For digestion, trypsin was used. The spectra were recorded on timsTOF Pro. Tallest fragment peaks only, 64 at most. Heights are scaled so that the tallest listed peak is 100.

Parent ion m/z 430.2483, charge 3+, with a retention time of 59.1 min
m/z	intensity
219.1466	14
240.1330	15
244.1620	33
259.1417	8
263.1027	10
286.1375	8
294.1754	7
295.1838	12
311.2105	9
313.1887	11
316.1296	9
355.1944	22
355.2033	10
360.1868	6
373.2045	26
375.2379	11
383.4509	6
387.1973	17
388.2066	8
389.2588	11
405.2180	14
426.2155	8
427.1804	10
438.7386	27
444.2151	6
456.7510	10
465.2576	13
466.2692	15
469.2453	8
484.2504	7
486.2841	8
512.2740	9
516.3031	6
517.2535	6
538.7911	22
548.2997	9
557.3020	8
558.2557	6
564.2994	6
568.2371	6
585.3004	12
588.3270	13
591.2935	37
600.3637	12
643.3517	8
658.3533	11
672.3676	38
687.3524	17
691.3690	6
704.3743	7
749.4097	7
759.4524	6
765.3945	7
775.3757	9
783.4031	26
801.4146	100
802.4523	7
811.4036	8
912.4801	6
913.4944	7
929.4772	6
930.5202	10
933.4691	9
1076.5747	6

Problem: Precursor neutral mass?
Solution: It comes to 1287.723 Da, via (m/z − 1.00728) × 3.

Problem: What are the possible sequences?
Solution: IVFKEWIEPK
Probability correct: 0.99

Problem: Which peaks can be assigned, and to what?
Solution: {"244.1620": "y2", "355.1944": "y3-18", "373.2045": "y3", "375.2379": "internal-VFK", "456.7510": "y7-17^2+", "465.2576": "y7^2+", "486.2841": "y4", "538.7911": "y8^2+", "558.2557": "internal-EWIE", "588.3270": "y9^2+", "591.2935": "internal-FKEW", "672.3676": "y5", "783.4031": "y6-18", "801.4146": "y6", "912.4801": "y7-17", "1076.5747": "y8"}

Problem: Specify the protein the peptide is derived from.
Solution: Aminopeptidase (SAMN05444388_11423, A0A1M5UJM0), residues 521 to 530; it is shared, with other genes numbering 1.